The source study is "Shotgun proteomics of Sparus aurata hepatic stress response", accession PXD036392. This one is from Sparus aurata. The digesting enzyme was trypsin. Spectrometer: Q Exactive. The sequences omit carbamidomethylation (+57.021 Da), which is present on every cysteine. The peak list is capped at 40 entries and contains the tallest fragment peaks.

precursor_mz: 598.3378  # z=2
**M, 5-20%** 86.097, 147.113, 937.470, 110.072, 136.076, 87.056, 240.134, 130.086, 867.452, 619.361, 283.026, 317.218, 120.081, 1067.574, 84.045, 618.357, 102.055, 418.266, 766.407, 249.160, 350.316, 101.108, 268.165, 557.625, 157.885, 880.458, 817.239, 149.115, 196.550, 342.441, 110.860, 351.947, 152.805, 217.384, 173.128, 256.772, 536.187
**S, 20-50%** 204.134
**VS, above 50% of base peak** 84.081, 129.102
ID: KTVTNSFTIGK, almost certain, 99%
Formula: C53H90N14O17
Calculated mass: 1194.6608 Da
Precursor error: +0.2 ppm
Intensity explained: 59%
Cleavages seen: 7 of 10
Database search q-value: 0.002
Observed mass: 1194.661 Da
Peptide ends: one end was not made by the enzyme
Residues the ladder does not order: T2-V3, N5-F7
Fragment assignments: 84.081 imm K-NH3 | 86.097 imm L/I | 87.056 imm N | 101.108 a1+ | 120.081 imm F | 129.102 y1-H2O+ | 130.086 y1-NH3+ | 147.113 y1+ | 204.134 y2+ | 317.218 y3+ | 418.266 y4+ | 766.407 y7+ | 867.452 y8+ | 1067.574 y10+